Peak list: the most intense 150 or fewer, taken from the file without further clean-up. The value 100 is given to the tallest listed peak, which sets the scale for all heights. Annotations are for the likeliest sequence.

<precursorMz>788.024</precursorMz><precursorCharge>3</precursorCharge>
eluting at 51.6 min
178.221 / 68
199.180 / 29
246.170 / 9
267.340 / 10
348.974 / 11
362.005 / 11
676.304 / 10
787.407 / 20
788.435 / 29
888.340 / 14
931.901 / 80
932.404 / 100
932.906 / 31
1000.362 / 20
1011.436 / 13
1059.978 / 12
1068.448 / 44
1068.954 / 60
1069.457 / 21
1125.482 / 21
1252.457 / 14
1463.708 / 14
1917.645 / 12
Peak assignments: 199.180 = a2 | 931.901 = y15(2+) | 932.404 = y15(2+) 13C | 932.906 = y15(2+) 13C2 | 1000.362 = y8 | 1068.448 = y18(2+) | 1068.954 = y18(2+) 13C | 1069.457 = y18(2+) 13C2 | 1252.457 = y10
Candidate: ILDSAPTGIK[GG]HDGTMC[Carbamidomethyl]DTC[Carbamidomethyl]R (tentative, 60%)
Observed mass: 2361.050 Da

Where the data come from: Organism of origin: Homo sapiens. Sample details: strain: HEK293T; material: cells; genotype: mysterin wild type overexpression; extract: K-ε-GG ubiquitin remnant peptide enrichment. The digesting enzyme was trypsin. Data were collected with HCD fragmentation on Orbitrap Fusion Lumos.